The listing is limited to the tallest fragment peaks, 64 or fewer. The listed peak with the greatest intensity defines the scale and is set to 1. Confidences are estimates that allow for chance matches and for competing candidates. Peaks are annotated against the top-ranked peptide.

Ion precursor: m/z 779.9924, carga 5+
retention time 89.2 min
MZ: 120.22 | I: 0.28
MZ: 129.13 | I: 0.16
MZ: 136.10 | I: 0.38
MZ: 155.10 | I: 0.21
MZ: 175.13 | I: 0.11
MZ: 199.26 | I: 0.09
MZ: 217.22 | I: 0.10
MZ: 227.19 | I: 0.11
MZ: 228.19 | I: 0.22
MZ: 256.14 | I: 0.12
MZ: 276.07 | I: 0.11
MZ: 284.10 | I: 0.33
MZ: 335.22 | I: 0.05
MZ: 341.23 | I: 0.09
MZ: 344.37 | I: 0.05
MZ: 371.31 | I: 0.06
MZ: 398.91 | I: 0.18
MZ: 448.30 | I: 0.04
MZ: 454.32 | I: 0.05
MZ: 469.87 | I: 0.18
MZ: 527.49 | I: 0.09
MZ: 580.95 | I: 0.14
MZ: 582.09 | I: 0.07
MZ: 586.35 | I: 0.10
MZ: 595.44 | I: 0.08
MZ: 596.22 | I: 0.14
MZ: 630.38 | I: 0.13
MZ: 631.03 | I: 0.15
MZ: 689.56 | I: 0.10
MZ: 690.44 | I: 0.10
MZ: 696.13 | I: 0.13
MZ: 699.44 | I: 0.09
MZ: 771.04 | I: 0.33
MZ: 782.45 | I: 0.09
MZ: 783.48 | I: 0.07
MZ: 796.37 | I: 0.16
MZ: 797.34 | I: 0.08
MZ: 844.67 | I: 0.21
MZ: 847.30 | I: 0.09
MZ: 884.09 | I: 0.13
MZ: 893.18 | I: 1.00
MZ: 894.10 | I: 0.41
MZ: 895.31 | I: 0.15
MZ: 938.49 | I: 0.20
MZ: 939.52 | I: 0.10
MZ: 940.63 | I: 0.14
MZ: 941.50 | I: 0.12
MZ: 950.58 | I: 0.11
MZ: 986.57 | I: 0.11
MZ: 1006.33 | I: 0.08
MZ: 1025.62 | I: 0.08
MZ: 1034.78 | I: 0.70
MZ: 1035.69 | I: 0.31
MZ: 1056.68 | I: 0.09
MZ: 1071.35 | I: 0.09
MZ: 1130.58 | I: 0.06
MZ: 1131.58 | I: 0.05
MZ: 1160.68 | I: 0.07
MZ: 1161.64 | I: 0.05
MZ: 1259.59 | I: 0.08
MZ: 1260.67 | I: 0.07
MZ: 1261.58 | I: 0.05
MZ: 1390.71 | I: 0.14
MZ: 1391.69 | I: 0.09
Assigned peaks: 175.13 [y1 +R] | 938.49 [y7] | 469.87 [y7^2] | 527.49 [y8^2 +D] | 771.04 [y13^2] | 844.67 [y14^2 +F] | 893.18 [y15^2 +P] | 1034.78 [y18^2 +PGE] | 228.19 [b2 +LN] | 341.23 [b3 +L] | 454.32 [b4 +L] | 335.22 [b6^2 +QS] | 1160.68 [b10] | 580.95 [b10^2] | 1259.59 [b11 +V] | 630.38 [b11^2] | 1390.71 [b12 +M] | 696.13 [b12^2] | 1056.68 [b18^2] | 120.22 [Imm-F] | 136.10 [Imm-Y] | 939.52 [y7 13C] | 1161.64 [b10 13C] | 1260.67 [b11 13C] | 1391.69 [b12 13C]
Peptide call: LNLLQSHPQEVMYFQPGEPFGSVEDDHIPFLRR
Confidence in the match: near certain, 99%
Competing matches: none in contention
Mods: none | Formula: C177H263N47O51S | Matched intensity: 51% | Backbone bonds with an ion: 14 of 32 | Source protein: Glutaminyl-peptide cyclotransferase-like protein (QPCTL, Q9NXS2) | Organism: Homo sapiens | Neutral mass: 3894.926 Da

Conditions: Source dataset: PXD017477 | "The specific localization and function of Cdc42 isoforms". Organism(s): Homo sapiens. Sample details: strain: HEK; material: cell lysate; extract: GFP-Trap immunoprecipitation, on-bead trypsin/LysC digest; time: 2 days after transfection. The protein sample was treated with trypsin for digestion. The measurements used Orbitrap Fusion as the mass spectrometer and HCD for fragmentation. Fragment masses are of low resolution, good to about 0.5 m/z.